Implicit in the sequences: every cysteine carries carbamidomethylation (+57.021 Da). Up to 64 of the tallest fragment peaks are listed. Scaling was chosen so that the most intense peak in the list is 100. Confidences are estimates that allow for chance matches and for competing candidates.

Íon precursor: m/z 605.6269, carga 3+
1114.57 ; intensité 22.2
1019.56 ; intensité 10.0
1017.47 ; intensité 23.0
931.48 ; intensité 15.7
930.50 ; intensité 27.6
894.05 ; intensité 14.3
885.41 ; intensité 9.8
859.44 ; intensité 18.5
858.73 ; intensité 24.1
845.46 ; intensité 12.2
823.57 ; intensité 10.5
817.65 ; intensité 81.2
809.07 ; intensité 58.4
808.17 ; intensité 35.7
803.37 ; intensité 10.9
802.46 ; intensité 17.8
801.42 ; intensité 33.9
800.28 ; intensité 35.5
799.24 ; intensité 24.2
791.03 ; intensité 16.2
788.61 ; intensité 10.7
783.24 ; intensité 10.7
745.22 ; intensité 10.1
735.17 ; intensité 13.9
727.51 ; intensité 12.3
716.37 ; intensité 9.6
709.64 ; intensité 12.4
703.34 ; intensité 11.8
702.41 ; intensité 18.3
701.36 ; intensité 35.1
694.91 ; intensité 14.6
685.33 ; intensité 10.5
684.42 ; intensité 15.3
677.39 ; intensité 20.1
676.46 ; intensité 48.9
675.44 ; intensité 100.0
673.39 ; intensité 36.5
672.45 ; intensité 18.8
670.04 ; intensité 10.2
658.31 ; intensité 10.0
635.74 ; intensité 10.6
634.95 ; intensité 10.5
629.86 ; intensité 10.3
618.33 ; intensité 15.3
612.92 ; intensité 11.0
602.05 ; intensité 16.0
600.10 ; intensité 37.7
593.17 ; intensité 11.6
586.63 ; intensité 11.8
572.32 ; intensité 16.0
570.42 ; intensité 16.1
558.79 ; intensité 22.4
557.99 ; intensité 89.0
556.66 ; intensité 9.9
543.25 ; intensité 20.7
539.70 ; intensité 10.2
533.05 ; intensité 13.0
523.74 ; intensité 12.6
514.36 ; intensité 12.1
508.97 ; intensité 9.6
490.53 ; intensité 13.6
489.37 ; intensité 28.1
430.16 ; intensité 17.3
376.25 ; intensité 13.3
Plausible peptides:
1) VTKNEEPSEEEIDAPK, 99%
PTMs: none | Chemical formula: C76H123N19O32 | Calculated mass: 1813.8582 Da | Neutral mass: 1813.859 Da
Peak identities: 430.16 -> y(4); 543.25 -> y(5); 672.45 -> y(6); 801.42 -> y(7); 930.50 -> y(8); 1017.47 -> y(9); 1114.57 -> y(10); 557.99 -> y(10)++; 808.17 -> y(14)++; 701.36 -> b(6); 885.41 -> b(8); 673.39 -> a(6); 572.32 -> b(5) or b(10)++; 684.42 -> b(12)-H2O++ or b(6)-NH3; 702.41 -> b(6) M+1; 802.46 -> y(7) M+1; 931.48 -> y(8) M+1

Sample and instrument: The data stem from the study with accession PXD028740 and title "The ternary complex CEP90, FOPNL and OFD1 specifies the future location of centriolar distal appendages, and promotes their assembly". Sampled organism(s): Homo sapiens. The sample: strain: HEK293 Flp-In T-REx; material: centrosome-nucleus complexes; extract: streptavidin pull-down (BioID). Digest: trypsin. Instrument = Orbitrap Fusion; fragmentation = CID. Low-resolution MS/MS; allow 0.5 m/z on fragment masses.